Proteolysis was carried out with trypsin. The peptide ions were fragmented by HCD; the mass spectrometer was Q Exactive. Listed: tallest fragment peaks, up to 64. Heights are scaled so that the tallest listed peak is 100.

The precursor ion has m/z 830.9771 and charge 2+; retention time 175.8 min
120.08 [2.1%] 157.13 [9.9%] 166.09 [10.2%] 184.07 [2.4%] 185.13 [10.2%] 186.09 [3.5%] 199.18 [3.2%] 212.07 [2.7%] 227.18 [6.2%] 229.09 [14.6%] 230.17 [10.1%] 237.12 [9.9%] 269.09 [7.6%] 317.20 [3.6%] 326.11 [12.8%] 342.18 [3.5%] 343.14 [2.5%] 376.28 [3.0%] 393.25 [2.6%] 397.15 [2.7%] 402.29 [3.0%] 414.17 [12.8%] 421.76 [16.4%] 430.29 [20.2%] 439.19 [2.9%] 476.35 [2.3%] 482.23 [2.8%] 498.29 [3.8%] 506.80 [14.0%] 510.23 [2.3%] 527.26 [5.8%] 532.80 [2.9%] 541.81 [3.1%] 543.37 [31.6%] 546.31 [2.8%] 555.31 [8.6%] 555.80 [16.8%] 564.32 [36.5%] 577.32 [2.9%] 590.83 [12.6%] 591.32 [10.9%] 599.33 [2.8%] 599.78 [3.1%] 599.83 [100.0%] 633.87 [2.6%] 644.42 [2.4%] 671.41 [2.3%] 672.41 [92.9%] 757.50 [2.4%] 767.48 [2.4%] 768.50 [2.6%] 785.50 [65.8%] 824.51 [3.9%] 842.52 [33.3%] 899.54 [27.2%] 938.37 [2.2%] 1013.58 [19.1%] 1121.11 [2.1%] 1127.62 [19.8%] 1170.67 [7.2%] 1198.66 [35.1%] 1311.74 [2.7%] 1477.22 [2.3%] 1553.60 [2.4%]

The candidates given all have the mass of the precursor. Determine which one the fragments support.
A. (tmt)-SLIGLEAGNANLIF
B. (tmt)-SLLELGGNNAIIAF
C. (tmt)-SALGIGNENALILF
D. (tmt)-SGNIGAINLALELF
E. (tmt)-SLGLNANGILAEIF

Pick B, (tmt)-SLLELGGNNAIIAF. Matched b and y fragment ions: 6 for A, 13 for B, 2 for C, 2 for D and 3 for E.

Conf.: secure
Assignments: y1 +F = 166.09 | y2 +A = 237.12 | b1 +(tmt)-S = 317.20 | b2 +L = 430.29 | b3 +L = 543.37 | b4 +E = 672.41 | b5 +L = 785.50 | b6 +G = 842.52 | b7 +G = 899.54 | b8 +N = 1013.58 | b9 +N = 1127.62 | b10 +A = 1198.66 | b11 +I = 1311.74 | b5-18 = 767.48 | b6-18 = 824.51 | a2 = 402.29 | a4 = 644.42 | a5 = 757.50 | a10 = 1170.67 | int. AI-28 = 157.13 | int. AI = 185.13 | int. NA = 186.09 | int. LL-28 = 199.18 | int. LL = 227.18 | int. NN = 229.09 | int. LGGN = 342.18 | int. GGNN = 343.14 | immonium F = 120.08 | cleaved tag = 230.17